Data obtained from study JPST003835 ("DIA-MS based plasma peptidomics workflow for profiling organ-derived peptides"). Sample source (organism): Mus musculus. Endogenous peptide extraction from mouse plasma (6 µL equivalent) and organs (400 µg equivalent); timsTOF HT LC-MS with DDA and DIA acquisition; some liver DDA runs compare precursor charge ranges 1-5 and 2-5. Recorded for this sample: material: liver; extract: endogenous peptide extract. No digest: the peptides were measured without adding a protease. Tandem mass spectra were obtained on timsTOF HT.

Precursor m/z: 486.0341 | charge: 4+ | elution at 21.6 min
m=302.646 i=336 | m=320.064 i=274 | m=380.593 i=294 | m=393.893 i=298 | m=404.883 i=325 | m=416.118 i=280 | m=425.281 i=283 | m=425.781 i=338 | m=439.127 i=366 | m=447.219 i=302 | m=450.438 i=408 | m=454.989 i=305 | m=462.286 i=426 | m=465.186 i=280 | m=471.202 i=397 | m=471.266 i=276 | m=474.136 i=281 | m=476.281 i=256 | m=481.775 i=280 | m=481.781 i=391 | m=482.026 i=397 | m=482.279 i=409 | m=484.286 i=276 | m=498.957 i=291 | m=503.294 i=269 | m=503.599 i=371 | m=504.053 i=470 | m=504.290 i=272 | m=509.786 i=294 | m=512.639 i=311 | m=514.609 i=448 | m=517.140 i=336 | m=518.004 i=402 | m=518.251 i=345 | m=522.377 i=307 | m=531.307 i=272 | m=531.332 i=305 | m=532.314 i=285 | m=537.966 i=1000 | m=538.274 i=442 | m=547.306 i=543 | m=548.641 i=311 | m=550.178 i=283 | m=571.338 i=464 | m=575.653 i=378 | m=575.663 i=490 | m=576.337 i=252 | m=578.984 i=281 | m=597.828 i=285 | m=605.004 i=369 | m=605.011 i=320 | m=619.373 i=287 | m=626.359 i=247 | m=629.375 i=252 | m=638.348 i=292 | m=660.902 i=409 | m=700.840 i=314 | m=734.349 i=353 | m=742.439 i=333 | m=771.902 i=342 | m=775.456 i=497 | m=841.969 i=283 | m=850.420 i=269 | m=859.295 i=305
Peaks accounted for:
ion	m/z
y9(2+)	547.306
b9-NH3(2+)	538.274
parent-NH3(4+) M+2	482.279
y11(2+)	660.902
parent-NH3(4+) M+1	482.026
y15(3+)	605.011
y7(2+)	425.281
parent-NH3(4+)	481.775
Best candidate: KTYVEKVDELKKKYGI
Chance of being right: 90%
Mods: none; Chemical formula: C90H149N21O26; Calculated mass: 1940.0983 Da; Share of listed intensity explained: 14%; Bond coverage: 4 of 15; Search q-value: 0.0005; Protein: Acyl-CoA-binding protein (Dbi, P31786); Residues: 72-87; Organism: Mus musculus; Observed mass: 1940.107 Da; Stretches of unproven order: T2-E5, K6-V7, D8-E9, L10-I16